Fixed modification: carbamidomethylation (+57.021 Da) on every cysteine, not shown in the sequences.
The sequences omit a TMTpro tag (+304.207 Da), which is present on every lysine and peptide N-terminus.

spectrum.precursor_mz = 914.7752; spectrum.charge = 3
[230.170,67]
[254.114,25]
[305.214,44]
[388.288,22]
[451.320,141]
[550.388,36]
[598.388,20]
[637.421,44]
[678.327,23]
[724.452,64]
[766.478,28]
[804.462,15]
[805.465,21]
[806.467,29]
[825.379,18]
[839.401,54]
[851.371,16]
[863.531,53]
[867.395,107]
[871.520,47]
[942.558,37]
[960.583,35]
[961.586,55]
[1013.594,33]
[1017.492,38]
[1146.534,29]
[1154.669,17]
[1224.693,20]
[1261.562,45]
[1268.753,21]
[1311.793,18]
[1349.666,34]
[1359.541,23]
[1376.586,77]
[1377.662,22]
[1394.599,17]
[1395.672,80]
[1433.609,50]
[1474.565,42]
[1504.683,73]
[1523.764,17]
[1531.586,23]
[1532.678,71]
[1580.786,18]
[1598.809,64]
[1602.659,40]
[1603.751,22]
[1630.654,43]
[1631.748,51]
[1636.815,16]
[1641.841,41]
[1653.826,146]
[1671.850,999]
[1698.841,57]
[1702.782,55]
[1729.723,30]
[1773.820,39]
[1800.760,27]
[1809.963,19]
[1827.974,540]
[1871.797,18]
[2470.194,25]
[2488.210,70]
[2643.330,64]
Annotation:
451.320,y1
1376.586,b9-H3PO4
1532.678,b11-H3PO4
724.452,y4
1702.782,b13-H3PO4
1631.748,b12-H3PO4
1433.609,b10-H3PO4
871.520,y5
1261.562,b8-H3PO4
637.421,y3
305.214,whole tag
1630.654,b11
1474.565,b9
1602.659,a11
1773.820,b14-H3PO4
1017.492,b6-H3PO4
942.558,y6
550.388,y2
1013.594,y7
1729.723,b12
1146.534,b7-H3PO4
1800.760,b13
1359.541,b8
678.327,b3
1531.586,b10
1268.753,y10
1871.797,b14
Suggested sequence: EEDRNS[Phospho]EDDGVVAAFSSVK
Estimated confidence: very high
Mods: phosphorylation on S6 | Elemental formula: C100[13C]14H183N26[15N]4O45P | Mass error: -0.2 ppm | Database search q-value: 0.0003 | Source protein: Protein AATF (Aatf, Q9JKX4) | Taxon: Mus musculus

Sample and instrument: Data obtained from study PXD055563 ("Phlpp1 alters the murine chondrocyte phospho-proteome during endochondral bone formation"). The analysed material came from Mus musculus. The peptides result from digestion with trypsin. MS used: Orbitrap Fusion Lumos.